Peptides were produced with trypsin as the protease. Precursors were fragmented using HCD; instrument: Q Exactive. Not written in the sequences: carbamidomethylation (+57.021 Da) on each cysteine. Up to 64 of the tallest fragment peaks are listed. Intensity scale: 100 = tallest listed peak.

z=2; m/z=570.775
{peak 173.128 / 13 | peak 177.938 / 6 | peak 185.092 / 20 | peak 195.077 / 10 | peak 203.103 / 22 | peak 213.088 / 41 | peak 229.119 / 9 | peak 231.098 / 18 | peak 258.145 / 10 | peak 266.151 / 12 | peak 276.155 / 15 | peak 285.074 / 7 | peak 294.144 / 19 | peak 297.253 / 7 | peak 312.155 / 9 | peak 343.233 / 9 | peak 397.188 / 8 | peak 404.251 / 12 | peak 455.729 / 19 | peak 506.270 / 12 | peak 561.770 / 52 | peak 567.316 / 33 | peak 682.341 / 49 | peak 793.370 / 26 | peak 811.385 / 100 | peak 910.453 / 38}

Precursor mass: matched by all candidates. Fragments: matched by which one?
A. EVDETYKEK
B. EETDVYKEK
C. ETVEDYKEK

Choice C (ETVEDYKEK).

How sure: secure
Interpreted peaks:
a2	203.103
b2-H2O	213.088
int. VE	229.119
b2	231.098
y2-H2O	258.145
y2	276.155
b3-H2O	312.155
y6-H2O^2	397.188
y3	404.251
y7^2	455.729
precursor-H2O^2	561.770
y4	567.316
y5	682.341
y6-H2O	793.370
y6	811.385
y7	910.453